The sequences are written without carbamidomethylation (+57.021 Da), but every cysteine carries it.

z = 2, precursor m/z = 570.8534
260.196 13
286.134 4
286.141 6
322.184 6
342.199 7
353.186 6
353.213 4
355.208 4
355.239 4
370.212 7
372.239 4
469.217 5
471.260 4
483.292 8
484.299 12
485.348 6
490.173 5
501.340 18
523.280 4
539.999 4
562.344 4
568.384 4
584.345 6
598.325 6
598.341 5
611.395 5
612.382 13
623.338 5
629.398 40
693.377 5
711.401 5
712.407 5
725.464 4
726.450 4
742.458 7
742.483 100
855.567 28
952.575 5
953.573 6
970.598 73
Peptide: GLDILQQILK, 99%
Mods: none
Bonds covered: 6 of 9
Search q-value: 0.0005
Source protein: WbqC family protein (D1632_14610, A0A3M7L9A8)
Protein positions: 121-130
Protein's organism: Chryseobacterium nematophagum
Observed mass: 1139.692 Da
Order not shown by the fragments: G1-L2, Q7-I8, L9-K10
Peaks accounted for: 260.20: y2 | 286.14: b3 | 483.29: int(ILQQ) | 501.34: y4 | 562.34: prec-NH3++ | 623.34: b6-NH3 | 629.40: y5 | 742.48: y6 | 855.57: y7 | 952.58: y8-H2O | 953.57: y8-NH3 | 970.60: y8

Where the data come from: The sample was obtained from Chryseobacterium nematophagum. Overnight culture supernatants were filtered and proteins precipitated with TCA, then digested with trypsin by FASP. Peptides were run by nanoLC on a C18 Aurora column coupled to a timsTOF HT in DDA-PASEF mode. The sample: material: culture supernatant (secreted proteins); time: overnight culture; extract: TCA precipitation. Protein cleavage by trypsin. For these measurements the instrument was timsTOF HT.